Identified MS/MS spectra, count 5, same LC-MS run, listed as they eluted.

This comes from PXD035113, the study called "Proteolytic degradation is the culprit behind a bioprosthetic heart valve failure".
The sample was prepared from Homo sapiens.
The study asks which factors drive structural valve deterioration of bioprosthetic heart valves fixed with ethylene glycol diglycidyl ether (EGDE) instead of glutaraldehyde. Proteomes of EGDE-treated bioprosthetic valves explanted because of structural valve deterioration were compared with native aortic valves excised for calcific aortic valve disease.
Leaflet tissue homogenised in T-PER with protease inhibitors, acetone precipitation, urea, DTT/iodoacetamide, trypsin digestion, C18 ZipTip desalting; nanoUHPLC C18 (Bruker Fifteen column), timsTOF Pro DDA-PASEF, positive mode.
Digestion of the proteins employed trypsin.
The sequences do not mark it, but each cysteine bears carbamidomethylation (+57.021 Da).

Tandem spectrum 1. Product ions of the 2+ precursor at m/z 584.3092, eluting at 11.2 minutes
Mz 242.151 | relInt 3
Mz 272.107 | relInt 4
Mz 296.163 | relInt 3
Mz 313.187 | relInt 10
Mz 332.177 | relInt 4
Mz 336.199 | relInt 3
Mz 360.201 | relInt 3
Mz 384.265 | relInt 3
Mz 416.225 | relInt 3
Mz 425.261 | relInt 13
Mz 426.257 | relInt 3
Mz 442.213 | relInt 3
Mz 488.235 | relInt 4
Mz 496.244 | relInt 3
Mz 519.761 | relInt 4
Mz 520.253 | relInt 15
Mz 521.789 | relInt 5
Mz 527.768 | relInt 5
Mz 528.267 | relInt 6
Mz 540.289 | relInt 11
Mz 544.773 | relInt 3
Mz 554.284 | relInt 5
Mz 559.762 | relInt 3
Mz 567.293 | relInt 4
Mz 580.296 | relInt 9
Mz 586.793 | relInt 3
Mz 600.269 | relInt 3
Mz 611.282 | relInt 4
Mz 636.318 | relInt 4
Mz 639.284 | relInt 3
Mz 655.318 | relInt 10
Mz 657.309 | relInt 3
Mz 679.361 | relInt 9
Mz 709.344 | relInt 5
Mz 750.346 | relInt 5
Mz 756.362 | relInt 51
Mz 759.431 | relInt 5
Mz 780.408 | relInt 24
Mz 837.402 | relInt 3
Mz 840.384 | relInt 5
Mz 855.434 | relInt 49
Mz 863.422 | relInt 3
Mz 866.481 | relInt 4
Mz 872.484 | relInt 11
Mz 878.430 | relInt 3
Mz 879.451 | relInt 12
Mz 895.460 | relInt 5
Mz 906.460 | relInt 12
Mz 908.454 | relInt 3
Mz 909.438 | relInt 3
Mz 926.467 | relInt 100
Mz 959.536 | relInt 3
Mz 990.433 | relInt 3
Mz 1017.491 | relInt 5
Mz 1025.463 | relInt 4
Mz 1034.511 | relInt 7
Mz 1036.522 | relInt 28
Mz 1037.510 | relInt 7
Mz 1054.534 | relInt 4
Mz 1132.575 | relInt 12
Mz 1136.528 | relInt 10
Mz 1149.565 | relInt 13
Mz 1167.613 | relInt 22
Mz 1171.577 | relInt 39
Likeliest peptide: LQAVTDDHIR
Posterior probability: 0.99
Could also be: n/a
Calculated mass: 1166.6044 Da
Bond coverage: 7 of 9
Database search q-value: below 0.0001
Taxon: Homo sapiens
Precursor neutral mass: 1166.604 Da
Order taken from the database: H8-R10
Ion assignments:
Mz 242.151 | relInt 3 | ion b2
Mz 272.107 | relInt 4 | ion none
Mz 296.163 | relInt 3 | ion b3-NH3
Mz 313.187 | relInt 10 | ion b3
Mz 332.177 | relInt 4 | ion none
Mz 336.199 | relInt 3 | ion none
Mz 360.201 | relInt 3 | ion none
Mz 384.265 | relInt 3 | ion none
Mz 416.225 | relInt 3 | ion none
Mz 425.261 | relInt 13 | ion y3
Mz 426.257 | relInt 3 | ion none
Mz 442.213 | relInt 3 | ion none
Mz 488.235 | relInt 4 | ion none
Mz 496.244 | relInt 3 | ion none
Mz 519.761 | relInt 4 | ion none
Mz 520.253 | relInt 15 | ion none
Mz 521.789 | relInt 5 | ion none
Mz 527.768 | relInt 5 | ion y9²⁺
Mz 528.267 | relInt 6 | ion none
Mz 540.289 | relInt 11 | ion y4
Mz 544.773 | relInt 3 | ion none
Mz 554.284 | relInt 5 | ion none
Mz 559.762 | relInt 3 | ion none
Mz 567.293 | relInt 4 | ion none
Mz 580.296 | relInt 9 | ion none
Mz 586.793 | relInt 3 | ion none
Mz 600.269 | relInt 3 | ion none
Mz 611.282 | relInt 4 | ion none
Mz 636.318 | relInt 4 | ion none
Mz 639.284 | relInt 3 | ion none
Mz 655.318 | relInt 10 | ion y5
Mz 657.309 | relInt 3 | ion none
Mz 679.361 | relInt 9 | ion none
Mz 709.344 | relInt 5 | ion none
Mz 750.346 | relInt 5 | ion none
Mz 756.362 | relInt 51 | ion y6
Mz 759.431 | relInt 5 | ion none
Mz 780.408 | relInt 24 | ion none
Mz 837.402 | relInt 3 | ion none
Mz 840.384 | relInt 5 | ion none
Mz 855.434 | relInt 49 | ion y7
Mz 863.422 | relInt 3 | ion none
Mz 866.481 | relInt 4 | ion none
Mz 872.484 | relInt 11 | ion none
Mz 878.430 | relInt 3 | ion none
Mz 879.451 | relInt 12 | ion none
Mz 895.460 | relInt 5 | ion none
Mz 906.460 | relInt 12 | ion none
Mz 908.454 | relInt 3 | ion y8-H2O
Mz 909.438 | relInt 3 | ion y8-NH3
Mz 926.467 | relInt 100 | ion y8
Mz 959.536 | relInt 3 | ion none
Mz 990.433 | relInt 3 | ion none
Mz 1017.491 | relInt 5 | ion none
Mz 1025.463 | relInt 4 | ion none
Mz 1034.511 | relInt 7 | ion none
Mz 1036.522 | relInt 28 | ion y9-H2O
Mz 1037.510 | relInt 7 | ion y9-NH3
Mz 1054.534 | relInt 4 | ion y9
Mz 1132.575 | relInt 12 | ion none
Mz 1136.528 | relInt 10 | ion none
Mz 1149.565 | relInt 13 | ion none
Mz 1167.613 | relInt 22 | ion prec
Mz 1171.577 | relInt 39 | ion none

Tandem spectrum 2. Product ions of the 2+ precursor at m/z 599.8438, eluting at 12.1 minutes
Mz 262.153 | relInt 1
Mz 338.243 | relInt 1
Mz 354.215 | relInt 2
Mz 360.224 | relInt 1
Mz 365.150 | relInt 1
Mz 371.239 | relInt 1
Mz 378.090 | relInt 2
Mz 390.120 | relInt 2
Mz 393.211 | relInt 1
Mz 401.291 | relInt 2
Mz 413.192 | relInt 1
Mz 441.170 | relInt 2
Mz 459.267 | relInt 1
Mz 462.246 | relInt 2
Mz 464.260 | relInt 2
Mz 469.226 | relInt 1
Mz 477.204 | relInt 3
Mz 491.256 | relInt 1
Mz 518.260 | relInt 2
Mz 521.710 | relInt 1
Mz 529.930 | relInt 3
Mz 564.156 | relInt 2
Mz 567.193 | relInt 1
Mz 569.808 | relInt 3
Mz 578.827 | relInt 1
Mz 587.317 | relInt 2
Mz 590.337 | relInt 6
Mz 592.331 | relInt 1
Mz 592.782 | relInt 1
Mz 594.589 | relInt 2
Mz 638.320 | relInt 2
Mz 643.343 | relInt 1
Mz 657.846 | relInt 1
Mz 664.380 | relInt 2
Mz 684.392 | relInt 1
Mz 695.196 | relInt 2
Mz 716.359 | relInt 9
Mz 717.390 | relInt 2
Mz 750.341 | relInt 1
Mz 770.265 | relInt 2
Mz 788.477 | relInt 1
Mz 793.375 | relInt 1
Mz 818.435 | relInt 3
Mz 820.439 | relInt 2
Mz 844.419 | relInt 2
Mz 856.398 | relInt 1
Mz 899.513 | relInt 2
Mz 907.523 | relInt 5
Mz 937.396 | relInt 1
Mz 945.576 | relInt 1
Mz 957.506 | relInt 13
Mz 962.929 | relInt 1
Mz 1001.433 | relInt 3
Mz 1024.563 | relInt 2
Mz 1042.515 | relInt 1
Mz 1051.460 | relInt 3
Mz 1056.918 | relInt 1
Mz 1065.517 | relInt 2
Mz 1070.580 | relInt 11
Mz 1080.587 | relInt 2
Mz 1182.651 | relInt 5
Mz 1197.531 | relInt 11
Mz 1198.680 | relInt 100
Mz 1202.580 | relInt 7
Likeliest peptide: KLLQEDTPVR
Posterior probability: 0.99
Could also be: n/a
Calculated mass: 1197.6717 Da
Bond coverage: 7 of 9
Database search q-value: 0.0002
Taxon: Homo sapiens
Precursor neutral mass: 1197.673 Da
Order taken from the database: D6-T7, P8-V9
Ion assignments:
Mz 262.153 | relInt 1 | ion none
Mz 338.243 | relInt 1 | ion b3-NH3
Mz 354.215 | relInt 2 | ion y3-NH3
Mz 360.224 | relInt 1 | ion none
Mz 365.150 | relInt 1 | ion none
Mz 371.239 | relInt 1 | ion y3
Mz 378.090 | relInt 2 | ion none
Mz 390.120 | relInt 2 | ion none
Mz 393.211 | relInt 1 | ion none
Mz 401.291 | relInt 2 | ion none
Mz 413.192 | relInt 1 | ion none
Mz 441.170 | relInt 2 | ion none
Mz 459.267 | relInt 1 | ion none
Mz 462.246 | relInt 2 | ion none
Mz 464.260 | relInt 2 | ion none
Mz 469.226 | relInt 1 | ion none
Mz 477.204 | relInt 3 | ion none
Mz 491.256 | relInt 1 | ion none
Mz 518.260 | relInt 2 | ion none
Mz 521.710 | relInt 1 | ion none
Mz 529.930 | relInt 3 | ion none
Mz 564.156 | relInt 2 | ion none
Mz 567.193 | relInt 1 | ion none
Mz 569.808 | relInt 3 | ion none
Mz 578.827 | relInt 1 | ion none
Mz 587.317 | relInt 2 | ion y5
Mz 590.337 | relInt 6 | ion none
Mz 592.331 | relInt 1 | ion none
Mz 592.782 | relInt 1 | ion none
Mz 594.589 | relInt 2 | ion none
Mz 638.320 | relInt 2 | ion none
Mz 643.343 | relInt 1 | ion none
Mz 657.846 | relInt 1 | ion none
Mz 664.380 | relInt 2 | ion none
Mz 684.392 | relInt 1 | ion none
Mz 695.196 | relInt 2 | ion none
Mz 716.359 | relInt 9 | ion y6
Mz 717.390 | relInt 2 | ion none
Mz 750.341 | relInt 1 | ion none
Mz 770.265 | relInt 2 | ion none
Mz 788.477 | relInt 1 | ion none
Mz 793.375 | relInt 1 | ion none
Mz 818.435 | relInt 3 | ion none
Mz 820.439 | relInt 2 | ion none
Mz 844.419 | relInt 2 | ion y7
Mz 856.398 | relInt 1 | ion none
Mz 899.513 | relInt 2 | ion none
Mz 907.523 | relInt 5 | ion none
Mz 937.396 | relInt 1 | ion none
Mz 945.576 | relInt 1 | ion none
Mz 957.506 | relInt 13 | ion y8
Mz 962.929 | relInt 1 | ion none
Mz 1001.433 | relInt 3 | ion none
Mz 1024.563 | relInt 2 | ion b9
Mz 1042.515 | relInt 1 | ion none
Mz 1051.460 | relInt 3 | ion none
Mz 1056.918 | relInt 1 | ion none
Mz 1065.517 | relInt 2 | ion none
Mz 1070.580 | relInt 11 | ion y9
Mz 1080.587 | relInt 2 | ion none
Mz 1182.651 | relInt 5 | ion none
Mz 1197.531 | relInt 11 | ion none
Mz 1198.680 | relInt 100 | ion prec
Mz 1202.580 | relInt 7 | ion none

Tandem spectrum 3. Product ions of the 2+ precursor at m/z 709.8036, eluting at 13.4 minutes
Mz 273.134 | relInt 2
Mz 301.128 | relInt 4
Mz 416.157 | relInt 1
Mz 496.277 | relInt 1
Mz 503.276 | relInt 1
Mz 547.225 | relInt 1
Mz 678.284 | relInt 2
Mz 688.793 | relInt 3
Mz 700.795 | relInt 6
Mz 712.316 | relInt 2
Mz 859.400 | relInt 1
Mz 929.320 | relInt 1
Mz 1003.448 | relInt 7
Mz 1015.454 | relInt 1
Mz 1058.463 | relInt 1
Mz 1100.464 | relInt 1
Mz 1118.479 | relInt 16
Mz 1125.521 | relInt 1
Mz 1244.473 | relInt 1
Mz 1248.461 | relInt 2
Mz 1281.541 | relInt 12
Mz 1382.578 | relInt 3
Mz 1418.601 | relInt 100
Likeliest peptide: HYDGSYSTFGER
Posterior probability: 0.90
Could also be: n/a
Calculated mass: 1417.5899 Da
Bond coverage: 5 of 11
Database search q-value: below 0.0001
Taxon: Homo sapiens
Precursor neutral mass: 1417.593 Da
Order taken from the database: G4-S5, Y6-E11
Ion assignments:
Mz 273.134 | relInt 2 | ion a2
Mz 301.128 | relInt 4 | ion b2
Mz 416.157 | relInt 1 | ion b3
Mz 496.277 | relInt 1 | ion none
Mz 503.276 | relInt 1 | ion none
Mz 547.225 | relInt 1 | ion none
Mz 678.284 | relInt 2 | ion none
Mz 688.793 | relInt 3 | ion none
Mz 700.795 | relInt 6 | ion prec-H2O²⁺
Mz 712.316 | relInt 2 | ion none
Mz 859.400 | relInt 1 | ion y7
Mz 929.320 | relInt 1 | ion none
Mz 1003.448 | relInt 7 | ion y9
Mz 1015.454 | relInt 1 | ion none
Mz 1058.463 | relInt 1 | ion none
Mz 1100.464 | relInt 1 | ion y10-H2O
Mz 1118.479 | relInt 16 | ion y10
Mz 1125.521 | relInt 1 | ion none
Mz 1244.473 | relInt 1 | ion b11
Mz 1248.461 | relInt 2 | ion none
Mz 1281.541 | relInt 12 | ion y11
Mz 1382.578 | relInt 3 | ion none
Mz 1418.601 | relInt 100 | ion prec

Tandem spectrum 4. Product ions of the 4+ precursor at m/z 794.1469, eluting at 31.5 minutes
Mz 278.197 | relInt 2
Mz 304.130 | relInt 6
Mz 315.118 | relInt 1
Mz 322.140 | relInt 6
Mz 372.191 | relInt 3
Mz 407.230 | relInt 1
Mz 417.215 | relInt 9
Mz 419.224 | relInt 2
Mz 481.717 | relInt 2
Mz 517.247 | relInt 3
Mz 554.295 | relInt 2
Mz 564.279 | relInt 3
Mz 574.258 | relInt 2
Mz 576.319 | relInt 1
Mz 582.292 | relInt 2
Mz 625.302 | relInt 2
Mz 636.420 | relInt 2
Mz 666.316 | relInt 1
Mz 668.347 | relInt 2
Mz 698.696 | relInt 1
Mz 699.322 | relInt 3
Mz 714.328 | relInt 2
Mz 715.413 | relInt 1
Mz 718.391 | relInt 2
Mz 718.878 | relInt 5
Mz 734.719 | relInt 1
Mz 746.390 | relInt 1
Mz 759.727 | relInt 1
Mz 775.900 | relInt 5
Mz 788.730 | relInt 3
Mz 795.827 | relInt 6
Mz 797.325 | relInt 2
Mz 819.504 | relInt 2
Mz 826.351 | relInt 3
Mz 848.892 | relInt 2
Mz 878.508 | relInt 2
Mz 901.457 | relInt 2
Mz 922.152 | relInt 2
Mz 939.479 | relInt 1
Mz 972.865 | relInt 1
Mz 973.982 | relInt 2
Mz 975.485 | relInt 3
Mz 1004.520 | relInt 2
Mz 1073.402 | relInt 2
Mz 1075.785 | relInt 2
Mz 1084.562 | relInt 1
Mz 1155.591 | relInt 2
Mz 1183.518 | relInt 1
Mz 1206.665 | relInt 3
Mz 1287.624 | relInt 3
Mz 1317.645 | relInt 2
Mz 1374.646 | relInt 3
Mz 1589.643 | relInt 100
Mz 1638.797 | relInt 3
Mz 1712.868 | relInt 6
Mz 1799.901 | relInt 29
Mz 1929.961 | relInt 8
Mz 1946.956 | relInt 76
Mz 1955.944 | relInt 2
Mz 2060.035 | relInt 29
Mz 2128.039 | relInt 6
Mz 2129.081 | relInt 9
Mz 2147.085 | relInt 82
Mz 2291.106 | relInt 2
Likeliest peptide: AYSDLSRAYSLFSYNTQGRDNELLVYK
Posterior probability: 0.90
Could also be: n/a
Calculated mass: 3172.5465 Da
Bond coverage: 10 of 26
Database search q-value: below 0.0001
Taxon: Homo sapiens
Precursor neutral mass: 3172.558 Da
Order taken from the database: A1-S3, D4-A8, Y14-N15, T16-Q17, G18-D20, N21-K27
Ion assignments:
Mz 278.197 | relInt 2 | ion none
Mz 304.130 | relInt 6 | ion b3-H2O
Mz 315.118 | relInt 1 | ion none
Mz 322.140 | relInt 6 | ion b3
Mz 372.191 | relInt 3 | ion none
Mz 407.230 | relInt 1 | ion none
Mz 417.215 | relInt 9 | ion none
Mz 419.224 | relInt 2 | ion none
Mz 481.717 | relInt 2 | ion none
Mz 517.247 | relInt 3 | ion none
Mz 554.295 | relInt 2 | ion none
Mz 564.279 | relInt 3 | ion none
Mz 574.258 | relInt 2 | ion none
Mz 576.319 | relInt 1 | ion none
Mz 582.292 | relInt 2 | ion none
Mz 625.302 | relInt 2 | ion none
Mz 636.420 | relInt 2 | ion none
Mz 666.316 | relInt 1 | ion none
Mz 668.347 | relInt 2 | ion none
Mz 698.696 | relInt 1 | ion none
Mz 699.322 | relInt 3 | ion none
Mz 714.328 | relInt 2 | ion none
Mz 715.413 | relInt 1 | ion none
Mz 718.391 | relInt 2 | ion y12²⁺
Mz 718.878 | relInt 5 | ion none
Mz 734.719 | relInt 1 | ion none
Mz 746.390 | relInt 1 | ion none
Mz 759.727 | relInt 1 | ion none
Mz 775.900 | relInt 5 | ion none
Mz 788.730 | relInt 3 | ion none
Mz 795.827 | relInt 6 | ion none
Mz 797.325 | relInt 2 | ion none
Mz 819.504 | relInt 2 | ion none
Mz 826.351 | relInt 3 | ion none
Mz 848.892 | relInt 2 | ion none
Mz 878.508 | relInt 2 | ion y7
Mz 901.457 | relInt 2 | ion none
Mz 922.152 | relInt 2 | ion none
Mz 939.479 | relInt 1 | ion none
Mz 972.865 | relInt 1 | ion none
Mz 973.982 | relInt 2 | ion y16²⁺
Mz 975.485 | relInt 3 | ion none
Mz 1004.520 | relInt 2 | ion none
Mz 1073.402 | relInt 2 | ion none
Mz 1075.785 | relInt 2 | ion none
Mz 1084.562 | relInt 1 | ion none
Mz 1155.591 | relInt 2 | ion y19²⁺
Mz 1183.518 | relInt 1 | ion none
Mz 1206.665 | relInt 3 | ion y10
Mz 1287.624 | relInt 3 | ion none
Mz 1317.645 | relInt 2 | ion none
Mz 1374.646 | relInt 3 | ion b12
Mz 1589.643 | relInt 100 | ion none
Mz 1638.797 | relInt 3 | ion none
Mz 1712.868 | relInt 6 | ion y14
Mz 1799.901 | relInt 29 | ion y15
Mz 1929.961 | relInt 8 | ion y16-NH3
Mz 1946.956 | relInt 76 | ion y16
Mz 1955.944 | relInt 2 | ion none
Mz 2060.035 | relInt 29 | ion y17
Mz 2128.039 | relInt 6 | ion none
Mz 2129.081 | relInt 9 | ion y18-H2O
Mz 2147.085 | relInt 82 | ion y18
Mz 2291.106 | relInt 2 | ion none

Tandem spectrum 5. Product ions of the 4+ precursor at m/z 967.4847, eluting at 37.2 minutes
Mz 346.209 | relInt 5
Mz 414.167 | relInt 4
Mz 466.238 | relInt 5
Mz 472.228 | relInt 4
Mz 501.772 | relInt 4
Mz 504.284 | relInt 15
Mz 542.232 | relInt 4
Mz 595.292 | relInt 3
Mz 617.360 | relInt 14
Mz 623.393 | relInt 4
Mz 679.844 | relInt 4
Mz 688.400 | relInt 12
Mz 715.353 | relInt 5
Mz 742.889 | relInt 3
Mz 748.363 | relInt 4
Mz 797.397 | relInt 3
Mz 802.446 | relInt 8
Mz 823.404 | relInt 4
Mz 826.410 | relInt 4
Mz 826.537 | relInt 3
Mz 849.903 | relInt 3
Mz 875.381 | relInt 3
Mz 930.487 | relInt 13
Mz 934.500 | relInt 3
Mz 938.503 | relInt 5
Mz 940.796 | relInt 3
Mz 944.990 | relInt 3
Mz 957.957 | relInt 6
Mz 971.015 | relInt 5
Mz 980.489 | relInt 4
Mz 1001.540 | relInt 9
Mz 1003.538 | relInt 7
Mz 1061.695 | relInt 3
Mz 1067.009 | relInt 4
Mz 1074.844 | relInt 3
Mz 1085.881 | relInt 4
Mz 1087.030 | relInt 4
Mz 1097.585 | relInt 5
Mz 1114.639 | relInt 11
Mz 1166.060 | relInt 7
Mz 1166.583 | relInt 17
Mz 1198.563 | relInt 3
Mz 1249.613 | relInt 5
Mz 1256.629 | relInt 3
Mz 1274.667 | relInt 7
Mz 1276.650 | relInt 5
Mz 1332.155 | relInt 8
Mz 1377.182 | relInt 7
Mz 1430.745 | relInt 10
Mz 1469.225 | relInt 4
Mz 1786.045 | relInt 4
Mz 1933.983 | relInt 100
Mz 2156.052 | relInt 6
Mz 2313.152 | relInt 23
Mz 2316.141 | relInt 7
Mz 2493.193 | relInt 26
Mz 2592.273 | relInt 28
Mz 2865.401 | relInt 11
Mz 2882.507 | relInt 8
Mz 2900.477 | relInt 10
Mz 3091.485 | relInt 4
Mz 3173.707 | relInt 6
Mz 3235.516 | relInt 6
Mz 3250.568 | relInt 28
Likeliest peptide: TYGLMDSHAVLQISSAKPSDAGTYVCLAQNALGTAQK
Posterior probability: 0.90
Could also be: n/a
Calculated mass: 3865.8979 Da
Bond coverage: 12 of 36
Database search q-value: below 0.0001
Taxon: Homo sapiens
Precursor neutral mass: 3865.910 Da
Order taken from the database: T1-I13, S14-A21, G22-T23, Y24-V25, G33-T34, A35-K37
Ion assignments:
Mz 346.209 | relInt 5 | ion y3
Mz 414.167 | relInt 4 | ion none
Mz 466.238 | relInt 5 | ion none
Mz 472.228 | relInt 4 | ion none
Mz 501.772 | relInt 4 | ion none
Mz 504.284 | relInt 15 | ion y5
Mz 542.232 | relInt 4 | ion none
Mz 595.292 | relInt 3 | ion none
Mz 617.360 | relInt 14 | ion y6
Mz 623.393 | relInt 4 | ion none
Mz 679.844 | relInt 4 | ion none
Mz 688.400 | relInt 12 | ion y7
Mz 715.353 | relInt 5 | ion b13²⁺
Mz 742.889 | relInt 3 | ion none
Mz 748.363 | relInt 4 | ion none
Mz 797.397 | relInt 3 | ion none
Mz 802.446 | relInt 8 | ion y8
Mz 823.404 | relInt 4 | ion none
Mz 826.410 | relInt 4 | ion none
Mz 826.537 | relInt 3 | ion none
Mz 849.903 | relInt 3 | ion none
Mz 875.381 | relInt 3 | ion none
Mz 930.487 | relInt 13 | ion y9
Mz 934.500 | relInt 3 | ion none
Mz 938.503 | relInt 5 | ion none
Mz 940.796 | relInt 3 | ion none
Mz 944.990 | relInt 3 | ion none
Mz 957.957 | relInt 6 | ion none
Mz 971.015 | relInt 5 | ion none
Mz 980.489 | relInt 4 | ion none
Mz 1001.540 | relInt 9 | ion y10
Mz 1003.538 | relInt 7 | ion none
Mz 1061.695 | relInt 3 | ion none
Mz 1067.009 | relInt 4 | ion none
Mz 1074.844 | relInt 3 | ion none
Mz 1085.881 | relInt 4 | ion none
Mz 1087.030 | relInt 4 | ion b21²⁺
Mz 1097.585 | relInt 5 | ion y11-NH3
Mz 1114.639 | relInt 11 | ion y11
Mz 1166.060 | relInt 7 | ion b23²⁺
Mz 1166.583 | relInt 17 | ion none
Mz 1198.563 | relInt 3 | ion none
Mz 1249.613 | relInt 5 | ion none
Mz 1256.629 | relInt 3 | ion y12-H2O
Mz 1274.667 | relInt 7 | ion y12
Mz 1276.650 | relInt 5 | ion none
Mz 1332.155 | relInt 8 | ion none
Mz 1377.182 | relInt 7 | ion none
Mz 1430.745 | relInt 10 | ion none
Mz 1469.225 | relInt 4 | ion b28²⁺
Mz 1786.045 | relInt 4 | ion none
Mz 1933.983 | relInt 100 | ion none
Mz 2156.052 | relInt 6 | ion b21-NH3
Mz 2313.152 | relInt 23 | ion b23-H2O
Mz 2316.141 | relInt 7 | ion none
Mz 2493.193 | relInt 26 | ion none
Mz 2592.273 | relInt 28 | ion none
Mz 2865.401 | relInt 11 | ion none
Mz 2882.507 | relInt 8 | ion none
Mz 2900.477 | relInt 10 | ion none
Mz 3091.485 | relInt 4 | ion none
Mz 3173.707 | relInt 6 | ion none
Mz 3235.516 | relInt 6 | ion none
Mz 3250.568 | relInt 28 | ion b31